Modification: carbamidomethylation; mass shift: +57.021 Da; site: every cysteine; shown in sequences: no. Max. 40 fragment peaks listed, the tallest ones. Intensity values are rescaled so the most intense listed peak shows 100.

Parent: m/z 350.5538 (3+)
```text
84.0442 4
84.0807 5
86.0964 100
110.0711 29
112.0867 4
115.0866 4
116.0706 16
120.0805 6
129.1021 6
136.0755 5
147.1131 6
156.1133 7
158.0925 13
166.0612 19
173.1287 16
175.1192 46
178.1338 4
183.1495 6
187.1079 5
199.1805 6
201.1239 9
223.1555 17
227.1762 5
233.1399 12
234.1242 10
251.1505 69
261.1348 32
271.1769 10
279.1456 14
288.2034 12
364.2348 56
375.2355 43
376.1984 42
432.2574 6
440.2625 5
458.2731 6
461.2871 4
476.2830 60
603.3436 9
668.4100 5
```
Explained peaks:
immonium L/I: 86.0964
immonium H: 110.0711
immonium R-NH3: 112.0867
y1-NH3: 158.0925
internal SL-CO: 173.1287
y1: 175.1192
internal SL: 201.1239
a2: 223.1555
b2-H2O: 233.1399
b2: 251.1505
y2-NH3: 271.1769
y2: 288.2034
b3: 364.2348
y3: 375.2355
y4-H2O: 458.2731
b4: 461.2871
y4: 476.2830
y6-H2O: 668.4100
Leading candidate: IHIPITSLR
ID confidence: 0.99
Error: +0.2 ppm | Explained intensity: 70% | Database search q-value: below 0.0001 | Protein: LITAF domain-containing protein (TGME49_246220, S8EV43) | Location: 111-119 | Organism: Toxoplasma gondii | Observed mass: 1048.640 Da | Order taken from the database: I1-H2

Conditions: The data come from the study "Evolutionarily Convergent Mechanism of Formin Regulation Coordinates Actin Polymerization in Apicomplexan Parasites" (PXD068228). Organism of origin: Toxoplasma gondii ME49. Conditions of this sample: strain: ME49; extract: in-gel tryptic digest. The peptides result from digestion with trypsin. Instrument | Orbitrap Eclipse.